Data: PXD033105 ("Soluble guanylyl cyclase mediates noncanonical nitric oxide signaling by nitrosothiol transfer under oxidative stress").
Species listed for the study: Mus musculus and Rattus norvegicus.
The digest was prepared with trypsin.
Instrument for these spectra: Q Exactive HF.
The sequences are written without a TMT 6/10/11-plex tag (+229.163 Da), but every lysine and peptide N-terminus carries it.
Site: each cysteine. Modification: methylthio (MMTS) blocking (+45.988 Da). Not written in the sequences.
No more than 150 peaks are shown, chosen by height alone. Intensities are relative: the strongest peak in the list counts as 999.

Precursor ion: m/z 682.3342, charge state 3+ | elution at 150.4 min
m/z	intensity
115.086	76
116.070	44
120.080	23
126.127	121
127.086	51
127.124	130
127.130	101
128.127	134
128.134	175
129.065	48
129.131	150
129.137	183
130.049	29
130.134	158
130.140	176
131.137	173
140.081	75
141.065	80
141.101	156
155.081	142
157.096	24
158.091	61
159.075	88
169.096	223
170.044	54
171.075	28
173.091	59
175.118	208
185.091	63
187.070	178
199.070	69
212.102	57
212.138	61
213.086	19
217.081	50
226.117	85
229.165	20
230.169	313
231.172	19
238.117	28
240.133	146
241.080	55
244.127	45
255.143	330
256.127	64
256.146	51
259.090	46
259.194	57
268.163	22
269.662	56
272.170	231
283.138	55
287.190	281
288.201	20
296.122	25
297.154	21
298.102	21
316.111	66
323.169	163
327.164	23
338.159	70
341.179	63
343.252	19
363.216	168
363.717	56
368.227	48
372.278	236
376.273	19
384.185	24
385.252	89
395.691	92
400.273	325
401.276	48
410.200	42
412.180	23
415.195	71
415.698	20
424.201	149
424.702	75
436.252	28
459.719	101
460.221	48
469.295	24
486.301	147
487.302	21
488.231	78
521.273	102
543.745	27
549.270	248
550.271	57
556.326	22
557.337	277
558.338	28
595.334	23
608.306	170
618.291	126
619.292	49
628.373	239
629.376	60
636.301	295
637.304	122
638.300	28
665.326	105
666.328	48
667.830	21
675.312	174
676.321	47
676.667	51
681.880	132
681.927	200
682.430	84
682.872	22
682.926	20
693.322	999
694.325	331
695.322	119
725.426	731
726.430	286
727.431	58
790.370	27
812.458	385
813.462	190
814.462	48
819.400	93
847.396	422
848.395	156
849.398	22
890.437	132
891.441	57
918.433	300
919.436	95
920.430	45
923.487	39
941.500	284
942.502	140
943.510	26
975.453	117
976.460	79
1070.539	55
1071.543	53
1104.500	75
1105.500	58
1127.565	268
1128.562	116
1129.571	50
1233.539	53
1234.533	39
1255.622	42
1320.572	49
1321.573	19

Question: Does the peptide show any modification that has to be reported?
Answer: No modification to report.

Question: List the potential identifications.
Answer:
* GLCSGPGAGEESPAATLPR (99%)

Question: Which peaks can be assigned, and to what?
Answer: {"175.118": "y1", "272.170": "y2", "385.252": "y3", "486.301": "y4", "557.337": "y5", "628.373": "y6", "725.426": "y7", "363.216": "y7^2+", "812.458": "y8", "941.500": "y9", "1070.539": "y10", "1127.565": "y11", "1255.622": "y13", "287.190": "b1", "400.273": "b2", "549.270": "b3", "636.301": "b4", "693.322": "b5", "790.370": "b6", "847.396": "b7", "918.433": "b8", "975.453": "b9", "1104.500": "b10", "1233.539": "b11", "1320.572": "b12", "158.091": "y1-NH3", "255.143": "y2-NH3", "368.227": "y3-NH3", "923.487": "y9-H2O", "667.830": "y14-H2O^2+", "618.291": "b4-H2O", "675.312": "b5-H2O", "259.194": "a1", "372.278": "a2", "521.273": "a3", "608.306": "a4", "665.326": "a5", "819.400": "a7", "890.437": "a8", "127.086": "GP-CO internal", "129.065": "GA internal", "141.101": "PA-CO internal", "155.081": "GP internal", "157.096": "SP-CO internal", "159.075": "GE-CO internal", "169.096": "PA internal", "173.091": "AT internal", "185.091": "SP internal", "187.070": "GE internal", "199.070": "ES-H2O internal", "212.102": "GPG internal", "217.081": "ES internal", "226.117": "PGA internal", "238.117": "SPA-H2O internal", "240.133": "PAA internal", "241.080": "EE-H2O internal", "244.127": "AAT internal", "256.127": "SPA internal", "259.090": "EE internal", "283.138": "GPGA internal", "298.102": "GEE-H2O internal", "316.111": "GEE internal", "327.164": "SPAA internal", "341.179": "PAAT internal", "412.180": "PGAGE internal", "230.169": "cleaved tag", "126.127": "reporter ion", "127.124": "reporter ion", "127.130": "reporter ion", "128.127": "reporter ion", "128.134": "reporter ion", "129.131": "reporter ion", "129.137": "reporter ion", "130.134": "reporter ion", "130.140": "reporter ion", "131.137": "reporter ion", "231.172": "cleaved tag iso1", "256.146": "y2-NH3 iso1", "363.717": "y7^2+ iso1", "401.276": "b2 iso1", "487.302": "y4 iso1", "550.271": "b3 iso1", "558.338": "y5 iso1", "619.292": "b4-H2O iso1", "629.376": "y6 iso1", "637.304": "b4 iso1", "666.328": "a5 iso1", "676.321": "b5-H2O iso1", "694.325": "b5 iso1", "695.322": "b5 iso2", "726.430": "y7 iso1", "727.431": "y7 iso2", "813.462": "y8 iso1", "814.462": "y8 iso2", "848.395": "b7 iso1", "849.398": "b7 iso2", "891.441": "a8 iso1", "919.436": "b8 iso1", "942.502": "y9 iso1", "943.510": "y9 iso2", "976.460": "b9 iso1", "1071.543": "y10 iso1", "1105.500": "b10 iso1", "1128.562": "y11 iso1", "1129.571": "y11 iso2", "1234.533": "b11 iso1", "1321.573": "b12 iso1"}